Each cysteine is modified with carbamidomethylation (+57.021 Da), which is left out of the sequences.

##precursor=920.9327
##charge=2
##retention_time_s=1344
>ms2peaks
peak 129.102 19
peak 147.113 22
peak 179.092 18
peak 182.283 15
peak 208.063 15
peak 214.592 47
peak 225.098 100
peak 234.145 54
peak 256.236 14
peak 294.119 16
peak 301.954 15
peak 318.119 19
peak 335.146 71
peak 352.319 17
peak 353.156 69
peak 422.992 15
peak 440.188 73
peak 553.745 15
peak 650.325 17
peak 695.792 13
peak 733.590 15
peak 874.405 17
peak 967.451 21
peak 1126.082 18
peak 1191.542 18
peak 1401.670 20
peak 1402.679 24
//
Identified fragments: 147.11 = y1 +K, 234.15 = y2 +S, 967.45 = y10, 1191.54 = y12 +SH, 1401.67 = y14 +PI, 353.16 = b3 +SQH, 440.19 = b4 +S, 650.33 = b6 +PI, 129.10 = y1-H2O, 335.15 = b3-H2O, 695.79 = b14-NH3²⁺, 225.10 = internal-HS, 1402.68 = y14 13C
Interpretation: SQHSPISHGSACASVTSK
Match confidence: fairly confident
Alternative assignments: none in contention
Chemical formula: C74H121N25O28S; Precursor error: -1.4 ppm; Bond coverage: 6 of 17; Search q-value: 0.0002; Precursor neutral mass: 1839.851 Da

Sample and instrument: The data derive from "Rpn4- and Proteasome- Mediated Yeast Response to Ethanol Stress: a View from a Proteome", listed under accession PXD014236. Organism: Saccharomyces cerevisiae. Protein digestion was performed with trypsin. Note that the instrument was Q Exactive HF.